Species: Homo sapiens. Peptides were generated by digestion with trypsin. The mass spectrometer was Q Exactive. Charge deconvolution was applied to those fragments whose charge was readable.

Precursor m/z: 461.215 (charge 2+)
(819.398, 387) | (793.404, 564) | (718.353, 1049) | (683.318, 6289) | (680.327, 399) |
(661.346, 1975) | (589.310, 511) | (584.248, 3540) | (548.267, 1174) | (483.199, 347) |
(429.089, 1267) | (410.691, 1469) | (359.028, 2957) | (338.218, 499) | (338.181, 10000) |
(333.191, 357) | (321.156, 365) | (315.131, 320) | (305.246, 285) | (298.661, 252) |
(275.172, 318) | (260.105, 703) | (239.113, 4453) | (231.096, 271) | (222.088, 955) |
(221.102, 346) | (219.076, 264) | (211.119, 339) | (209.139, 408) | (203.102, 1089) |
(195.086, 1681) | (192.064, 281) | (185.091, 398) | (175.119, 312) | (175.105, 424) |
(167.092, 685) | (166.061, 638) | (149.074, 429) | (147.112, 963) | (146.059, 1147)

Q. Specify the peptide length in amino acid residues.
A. Length: 7 residues.

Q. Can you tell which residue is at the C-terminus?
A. That is arginine (R).

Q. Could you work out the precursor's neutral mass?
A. Multiplying (m/z − 1.00728) by 2 gives a neutral mass of 920.415 Da.

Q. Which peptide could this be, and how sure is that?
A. THVMDYR [99%]

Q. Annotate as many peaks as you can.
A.
- 175.119: y1
- 683.318: y5
- 410.691: y6^2
- 239.113: b2
- 338.181: b3
- 584.248: b5
- 321.156: y2-NH3
- 221.102: b2-H2O
- 211.119: a2
- 483.199: internal HVMD

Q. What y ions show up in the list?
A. y1, y5 and y6.

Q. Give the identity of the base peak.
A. The ion at m/z 338.181 is b3, corresponding to the first 3 residues (THV), charge 1+.

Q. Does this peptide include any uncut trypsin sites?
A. It has none.

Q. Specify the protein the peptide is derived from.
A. Proteasome activator complex subunit 2 (PSME2, Q9UL46), residues 182 to 188.